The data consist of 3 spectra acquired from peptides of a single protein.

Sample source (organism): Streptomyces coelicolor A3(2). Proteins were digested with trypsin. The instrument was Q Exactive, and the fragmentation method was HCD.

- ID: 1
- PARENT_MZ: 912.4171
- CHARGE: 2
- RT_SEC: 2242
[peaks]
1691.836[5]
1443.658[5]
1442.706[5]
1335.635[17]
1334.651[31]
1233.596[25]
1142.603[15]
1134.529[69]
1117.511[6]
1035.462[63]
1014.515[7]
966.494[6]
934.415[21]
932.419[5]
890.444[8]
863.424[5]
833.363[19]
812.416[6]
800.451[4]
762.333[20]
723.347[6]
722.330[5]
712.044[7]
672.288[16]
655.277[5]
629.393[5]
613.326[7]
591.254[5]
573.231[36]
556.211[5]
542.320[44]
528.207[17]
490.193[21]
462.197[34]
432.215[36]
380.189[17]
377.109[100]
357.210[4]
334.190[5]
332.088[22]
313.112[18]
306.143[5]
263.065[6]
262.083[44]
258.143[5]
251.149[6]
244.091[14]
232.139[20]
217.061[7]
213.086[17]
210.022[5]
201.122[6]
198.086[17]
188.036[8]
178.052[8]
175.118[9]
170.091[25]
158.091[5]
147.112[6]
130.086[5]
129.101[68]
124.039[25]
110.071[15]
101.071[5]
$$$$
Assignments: y1 at 175.12, y2 at 232.14, y4 at 432.22, y7 at 762.33, y8 at 833.36, y9 at 934.42, y10 at 1035.46, y11 at 1134.53, y12 at 1233.60, y13 at 1334.65, b2 at 262.08, b3 at 377.11, b4 at 490.19, y1-NH3 at 158.09, y11-NH3 at 1117.51, b2-CH4SO at 198.09, b3-CH4SO at 313.11, b5-H2O at 573.23, b6-H2O at 672.29, a4 at 462.20, int(TV) at 201.12
Leading candidate: [Carbamidomethyl]-GM[Oxidation]DITVVTTATNDAEGR
Probability: 90%

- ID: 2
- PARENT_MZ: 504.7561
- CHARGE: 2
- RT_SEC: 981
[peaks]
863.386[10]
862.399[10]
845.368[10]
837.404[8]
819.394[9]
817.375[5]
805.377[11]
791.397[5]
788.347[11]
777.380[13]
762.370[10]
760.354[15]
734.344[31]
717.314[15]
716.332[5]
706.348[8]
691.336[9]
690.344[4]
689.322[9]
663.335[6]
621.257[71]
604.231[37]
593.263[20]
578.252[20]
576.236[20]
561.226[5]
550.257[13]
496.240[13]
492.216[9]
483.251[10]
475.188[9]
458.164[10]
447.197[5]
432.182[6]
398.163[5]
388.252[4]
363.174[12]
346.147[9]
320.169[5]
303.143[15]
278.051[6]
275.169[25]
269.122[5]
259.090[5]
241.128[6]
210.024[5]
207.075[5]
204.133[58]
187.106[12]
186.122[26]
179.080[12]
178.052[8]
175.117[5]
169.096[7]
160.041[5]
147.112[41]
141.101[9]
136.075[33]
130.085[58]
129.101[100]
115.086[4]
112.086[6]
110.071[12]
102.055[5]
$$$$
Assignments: y1 at 147.11, y2 at 204.13, y3 at 275.17, y4 at 388.25, b1 at 207.08, b2 at 363.17, b3 at 492.22, b4 at 621.26, b5 at 734.34, b6 at 805.38, b7 at 862.40, y1-H2O at 129.10, y1-NH3 at 130.09, y2-H2O at 186.12, y2-NH3 at 187.11, b2-NH3 at 346.15, b3-NH3 at 475.19, b4-NH3 at 604.23, b5-H2O at 716.33, b5-NH3 at 717.31, b6-NH3 at 788.35, b7-NH3 at 845.37, a1 at 179.08, a4 at 593.26, a5 at 706.35, a6 at 777.38, parent-NH3++ at 496.24, int(EE) at 259.09, imm(E) at 102.06, imm(R-NH3) at 112.09, imm(Y) at 136.08
Leading candidate: [Carbamyl]-YREEIAGK
Probability: 90%

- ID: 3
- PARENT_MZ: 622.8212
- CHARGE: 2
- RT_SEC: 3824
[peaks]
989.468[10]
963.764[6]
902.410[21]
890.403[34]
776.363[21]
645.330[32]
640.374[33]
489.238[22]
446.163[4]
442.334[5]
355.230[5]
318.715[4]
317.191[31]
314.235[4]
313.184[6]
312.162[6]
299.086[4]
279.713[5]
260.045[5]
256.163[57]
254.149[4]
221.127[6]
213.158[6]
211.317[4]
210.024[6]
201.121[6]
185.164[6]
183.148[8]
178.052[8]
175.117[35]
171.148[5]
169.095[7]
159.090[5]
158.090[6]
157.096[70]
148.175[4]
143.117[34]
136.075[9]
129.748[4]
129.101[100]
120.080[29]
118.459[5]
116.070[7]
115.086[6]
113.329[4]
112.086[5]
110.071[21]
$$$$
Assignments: y1 at 175.12, y3 at 317.19, y5 at 489.24, y7 at 645.33, y8 at 776.36, y9 at 890.40, y10 at 989.47, b1 at 157.10, b2 at 256.16, b3 at 355.23, y1-NH3 at 158.09, a1 at 129.10, int(VVN) at 313.18, imm(R-NH3) at 112.09
Leading candidate: [Carbamyl]-IVVNMGVGDAAR
Probability: 90%

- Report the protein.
  Large ribosomal subunit protein uL5 (rplE, Q9L0C8).

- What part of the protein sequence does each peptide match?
  YREEIAGK (13-20), IVVNMGVGDAAR (39-50), GMDITVVTTATNDAEGR (156-172).

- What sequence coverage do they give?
  That is 37 of 185 residues, so 20%.